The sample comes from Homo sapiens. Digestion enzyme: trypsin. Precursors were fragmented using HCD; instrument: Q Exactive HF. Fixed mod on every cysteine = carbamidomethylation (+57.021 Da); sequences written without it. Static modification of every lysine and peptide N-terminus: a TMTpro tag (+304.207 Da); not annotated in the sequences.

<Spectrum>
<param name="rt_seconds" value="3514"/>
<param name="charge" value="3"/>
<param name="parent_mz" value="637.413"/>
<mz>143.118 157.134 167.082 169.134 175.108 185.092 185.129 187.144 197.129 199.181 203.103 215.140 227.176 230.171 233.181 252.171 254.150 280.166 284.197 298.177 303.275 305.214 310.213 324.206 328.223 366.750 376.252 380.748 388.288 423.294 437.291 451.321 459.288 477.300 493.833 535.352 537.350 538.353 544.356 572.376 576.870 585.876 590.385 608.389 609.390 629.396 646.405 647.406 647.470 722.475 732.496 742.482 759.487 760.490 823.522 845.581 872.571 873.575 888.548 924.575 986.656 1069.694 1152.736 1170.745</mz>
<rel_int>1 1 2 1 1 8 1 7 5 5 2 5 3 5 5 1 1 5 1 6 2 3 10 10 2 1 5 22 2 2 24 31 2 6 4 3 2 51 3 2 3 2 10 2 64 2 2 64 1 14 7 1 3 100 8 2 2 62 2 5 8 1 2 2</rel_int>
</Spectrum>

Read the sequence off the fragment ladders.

The precursor, m/z 637.413 with charge state 3+, has neutral mass 1909.217 Da.

The y series is read from the C-terminus and starts from water plus a proton (19.018):
y1 451.321: +432.303 = K(+304.21)
y2 538.353: +87.032 = S
y3 609.390: +71.037 = A
y4 722.475: +113.085 = L/I
y5 823.522: +101.047 = T
y6 924.575: +101.053 = T
What is left from the last y ion to MH+: 985.65 = a gap, not read here

Reading from the N-terminal end, the b series starts at a proton (1.007):
b1 376.252: +375.245 = A with the terminal +304.21
b2 477.300: +101.048 = T
b3 590.385: +113.085 = L/I
b4 647.406: +57.021 = G
b5 760.490: +113.084 = L/I
b6 873.575: +113.085 = L/I
b7 986.656: +113.081 = L/I

Peptide match ATIGILITTIASK; calc. mass 1909.211 Da. Caveat: nothing in these steps tells L from I.

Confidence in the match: firm
Peak labels: 157.13 = internal-IA-CO, 175.11 = internal-TT-CO, 185.09 = internal-TT-H2O, 185.13 = internal-IA, 187.14 = internal-TI-CO, 197.13 = internal-TI-H2O, 199.18 = internal-IL-CO, 203.10 = internal-TT, 215.14 = internal-TI, 227.18 = internal-IL, 284.20 = internal-IGI, 305.21 = tag ion, 310.21 = internal-LIT-H2O, 328.22 = internal-LIT, 376.25 = b1, 451.32 = y1, 459.29 = b2-H2O, 477.30 = b2, 538.35 = y2, 572.38 = b3-H2O, 590.39 = b3, 609.39 = y3, 629.40 = b4-H2O, 647.41 = b4, 722.48 = y4, 732.50 = a5, 742.48 = b5-H2O, 760.49 = b5, 823.52 = y5, 845.58 = a6, 873.58 = b6, 924.58 = y6, 986.66 = b7, 1069.69 = b8-H2O, 1170.75 = b9-H2O